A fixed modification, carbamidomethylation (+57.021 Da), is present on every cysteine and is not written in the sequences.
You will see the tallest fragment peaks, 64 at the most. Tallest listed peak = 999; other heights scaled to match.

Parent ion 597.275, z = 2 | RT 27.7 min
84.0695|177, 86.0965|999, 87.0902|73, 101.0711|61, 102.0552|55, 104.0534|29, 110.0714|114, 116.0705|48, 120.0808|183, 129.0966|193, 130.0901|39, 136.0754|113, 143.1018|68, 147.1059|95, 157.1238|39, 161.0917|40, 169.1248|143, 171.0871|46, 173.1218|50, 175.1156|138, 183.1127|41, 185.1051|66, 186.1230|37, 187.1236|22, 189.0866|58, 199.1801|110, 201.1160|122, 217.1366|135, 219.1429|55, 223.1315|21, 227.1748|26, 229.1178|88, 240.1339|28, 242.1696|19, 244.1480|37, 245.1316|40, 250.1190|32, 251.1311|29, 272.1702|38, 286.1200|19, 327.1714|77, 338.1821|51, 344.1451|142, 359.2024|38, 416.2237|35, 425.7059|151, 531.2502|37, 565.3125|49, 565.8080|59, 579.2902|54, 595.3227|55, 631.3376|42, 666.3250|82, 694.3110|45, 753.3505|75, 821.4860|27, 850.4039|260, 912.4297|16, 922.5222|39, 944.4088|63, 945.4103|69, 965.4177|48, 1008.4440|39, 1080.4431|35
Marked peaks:
| m/z | ion |
|---|---|
| 175.1156 | y1 +R |
| 579.2902 | y5 |
| 666.3250 | y6 +S |
| 753.3505 | y7 +S |
| 850.4039 | y8 +P |
| 425.7059 | y8^2 |
| 965.4177 | y9 +D |
| 1080.4431 | y10 +D |
| 229.1178 | b2 +LD |
| 344.1451 | b3 +D |
| 86.0965 | imm. L/I |
| 102.0552 | imm. E |
| 120.0808 | imm. F |
Rank 1: LDDPSSGAFER (high)
PTMs: none
Chemical formula: C50H76N14O20
Theoretical neutral mass: 1192.5360 Da
Stretches of unproven order: G7-E10

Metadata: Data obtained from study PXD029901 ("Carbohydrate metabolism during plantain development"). Sampled organism(s): Musa AAB Group. Sample conditions: material: fruit pulp; extract: phenol extraction, ammonium acetate precipitation, tryptic digest. Digest: trypsin. MS/MS acquired on Q Exactive.